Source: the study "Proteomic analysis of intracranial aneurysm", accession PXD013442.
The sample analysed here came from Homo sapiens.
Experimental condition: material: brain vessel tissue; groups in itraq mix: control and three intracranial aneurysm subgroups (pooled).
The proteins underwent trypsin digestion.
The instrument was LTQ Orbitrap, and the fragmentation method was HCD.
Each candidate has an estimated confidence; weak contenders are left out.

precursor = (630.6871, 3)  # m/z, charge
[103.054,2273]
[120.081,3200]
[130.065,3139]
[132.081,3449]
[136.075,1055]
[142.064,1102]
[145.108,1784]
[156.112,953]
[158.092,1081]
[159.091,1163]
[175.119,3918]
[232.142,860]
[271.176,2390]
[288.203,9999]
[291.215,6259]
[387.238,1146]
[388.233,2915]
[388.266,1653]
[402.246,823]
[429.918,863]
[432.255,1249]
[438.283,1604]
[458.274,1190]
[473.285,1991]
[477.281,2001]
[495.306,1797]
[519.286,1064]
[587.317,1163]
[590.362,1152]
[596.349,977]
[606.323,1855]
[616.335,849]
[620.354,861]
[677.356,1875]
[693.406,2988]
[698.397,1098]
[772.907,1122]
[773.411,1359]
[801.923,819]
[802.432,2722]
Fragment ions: 288.203 y2, 175.119 y1, 271.176 y2-NH3, 145.108 whole tag, 458.274 b3, 587.317 b4, 387.238 b2, 158.092 y1-NH3, 801.923 b12^2+
Matches:
1) (+144.10)-ELAELSAELDK(+144.10)DLR [90%]
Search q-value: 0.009
Taxon: Homo sapiens
Measured neutral mass: 1889.039 Da